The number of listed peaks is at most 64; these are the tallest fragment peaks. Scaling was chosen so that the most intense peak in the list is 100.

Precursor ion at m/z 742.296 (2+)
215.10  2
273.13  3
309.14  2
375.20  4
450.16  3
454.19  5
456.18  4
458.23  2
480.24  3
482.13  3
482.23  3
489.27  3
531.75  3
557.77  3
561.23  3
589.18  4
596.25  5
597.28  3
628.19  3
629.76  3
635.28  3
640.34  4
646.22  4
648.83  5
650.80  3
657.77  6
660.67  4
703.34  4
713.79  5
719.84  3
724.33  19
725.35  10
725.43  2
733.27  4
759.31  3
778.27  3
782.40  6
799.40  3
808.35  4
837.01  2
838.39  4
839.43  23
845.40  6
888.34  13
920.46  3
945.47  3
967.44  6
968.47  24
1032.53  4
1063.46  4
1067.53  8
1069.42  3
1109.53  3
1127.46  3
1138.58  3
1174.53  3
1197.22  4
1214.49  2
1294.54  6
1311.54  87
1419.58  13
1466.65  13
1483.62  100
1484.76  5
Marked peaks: 454.19 y3; 596.25 y5; 838.39 y7; 967.44 y8; 1127.46 y9; 1214.49 y10; 1311.54 y11; 713.79 y12^2; 646.22 b6; 759.31 b7; 888.34 b8; 1063.46 y9-CH4SO; 1294.54 y11-NH3
Interpretation: GDPSC[Carbamidomethyl]EIEAAM[Oxidation]C[Carbamidomethyl]K
Certainty: high
PTMs: carbamidomethylation on C5, oxidation on M11 and carbamidomethylation on C12
Chemical formula: C57H94N16O24S3
Calculated monoisotopic mass: 1482.5789 Da
Share of listed intensity explained: 29%
Backbone bonds with an ion: 9 of 12
Order not shown by the fragments: M11-K13

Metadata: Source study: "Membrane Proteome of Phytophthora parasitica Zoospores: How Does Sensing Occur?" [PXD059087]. The origin of the sample is Phytophthora nicotianae. Experimental condition: material: zoospore flagella membrane fraction; time: zoospore stage; medium: V8 liquid medium, then 2% water agar for 7 days, zoospores released in water; extract: membrane-enriched (Mem-PER), SDS-PAGE gel band in-gel tryptic digest. enzyme=trypsin. Measured on timsTOF Pro.